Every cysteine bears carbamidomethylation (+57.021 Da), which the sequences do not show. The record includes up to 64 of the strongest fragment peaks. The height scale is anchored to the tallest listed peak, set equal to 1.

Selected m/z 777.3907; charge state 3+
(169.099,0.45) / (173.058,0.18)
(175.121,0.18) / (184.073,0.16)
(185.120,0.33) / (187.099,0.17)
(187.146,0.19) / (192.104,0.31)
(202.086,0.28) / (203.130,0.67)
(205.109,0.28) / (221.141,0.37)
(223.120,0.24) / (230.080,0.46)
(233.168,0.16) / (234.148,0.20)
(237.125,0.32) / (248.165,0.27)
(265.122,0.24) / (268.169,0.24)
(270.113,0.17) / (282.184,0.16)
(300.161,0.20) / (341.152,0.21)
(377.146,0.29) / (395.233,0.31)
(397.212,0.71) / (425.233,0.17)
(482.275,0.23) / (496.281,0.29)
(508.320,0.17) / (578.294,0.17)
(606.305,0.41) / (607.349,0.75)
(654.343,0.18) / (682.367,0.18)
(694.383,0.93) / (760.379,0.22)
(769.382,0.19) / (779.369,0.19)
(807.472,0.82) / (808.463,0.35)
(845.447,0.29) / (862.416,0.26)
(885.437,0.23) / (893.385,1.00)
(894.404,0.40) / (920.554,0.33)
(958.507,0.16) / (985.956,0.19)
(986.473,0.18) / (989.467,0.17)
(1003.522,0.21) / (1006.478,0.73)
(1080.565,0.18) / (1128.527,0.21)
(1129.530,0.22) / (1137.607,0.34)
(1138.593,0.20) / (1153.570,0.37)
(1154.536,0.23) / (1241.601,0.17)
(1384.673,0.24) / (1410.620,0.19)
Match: YTPAIDVWSCGCILGELFTK (confidence 99%)
Molecular formula: C106H160N24O31S2 | Monoisotopic mass: 2329.1123 Da | Matched intensity: 28% | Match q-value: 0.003 | Neutral mass: 2329.150 Da | Residues whose order the peaks leave open: Y1-T2, P3-W8, S9-C10, G11-C12, G15-E16, T19-K20
Peak annotations: 237.125 -> a2; 248.165 -> y2; 265.122 -> b2; 282.184 -> internal PAI; 395.233 -> y3; 397.212 -> internal PAID; 496.281 -> internal PAIDV; 508.320 -> y4; 682.367 -> internal PAIDVW; 694.383 -> y6; 807.472 -> y7; 920.554 -> y8; 1137.607 -> y10; 1384.673 -> y12; 1410.620 -> b12

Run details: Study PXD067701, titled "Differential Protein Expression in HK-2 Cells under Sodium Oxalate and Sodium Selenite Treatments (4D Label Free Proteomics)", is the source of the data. The sample under study is from Homo sapiens. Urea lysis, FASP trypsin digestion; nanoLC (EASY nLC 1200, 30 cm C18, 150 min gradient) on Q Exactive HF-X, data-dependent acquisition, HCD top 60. The sample: strain: HK-2; material: cells. Enzyme: trypsin. Precursors were fragmented using HCD.